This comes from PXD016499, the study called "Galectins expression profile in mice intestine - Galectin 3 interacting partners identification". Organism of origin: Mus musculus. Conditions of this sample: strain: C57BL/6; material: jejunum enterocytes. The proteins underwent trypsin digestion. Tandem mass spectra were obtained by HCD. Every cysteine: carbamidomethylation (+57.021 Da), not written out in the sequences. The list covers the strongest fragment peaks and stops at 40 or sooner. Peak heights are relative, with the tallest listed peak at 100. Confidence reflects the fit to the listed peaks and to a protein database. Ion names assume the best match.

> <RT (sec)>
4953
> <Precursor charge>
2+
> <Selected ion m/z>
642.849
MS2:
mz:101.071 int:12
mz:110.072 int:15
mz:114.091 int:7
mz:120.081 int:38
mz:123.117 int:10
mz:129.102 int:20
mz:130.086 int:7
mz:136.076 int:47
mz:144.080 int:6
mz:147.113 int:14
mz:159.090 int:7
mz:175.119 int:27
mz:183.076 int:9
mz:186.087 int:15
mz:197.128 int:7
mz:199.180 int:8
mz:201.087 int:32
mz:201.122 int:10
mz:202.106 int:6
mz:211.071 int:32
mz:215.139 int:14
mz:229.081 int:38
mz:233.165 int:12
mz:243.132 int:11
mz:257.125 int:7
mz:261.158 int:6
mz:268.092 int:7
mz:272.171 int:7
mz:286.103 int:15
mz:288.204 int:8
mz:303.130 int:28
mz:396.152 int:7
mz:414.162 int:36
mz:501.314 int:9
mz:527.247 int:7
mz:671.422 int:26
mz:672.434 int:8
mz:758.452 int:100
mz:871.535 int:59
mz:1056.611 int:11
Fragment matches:
758.452: y7
871.535: y8
229.081: b2
414.162: b4
201.087: a2
211.071: b2-H2O
175.119: y1
671.422: y6
186.087: internal-GQ
286.103: b3
101.071: Q immonium
1056.611: y10
201.122: internal-IS
501.314: y4
288.204: y2
396.152: b4-H2O
257.125: internal-AGQ
268.092: b3-H2O
527.247: b5
Putative peptide: [+42.0106]-DAGQISGLNVLR
How sure: 60%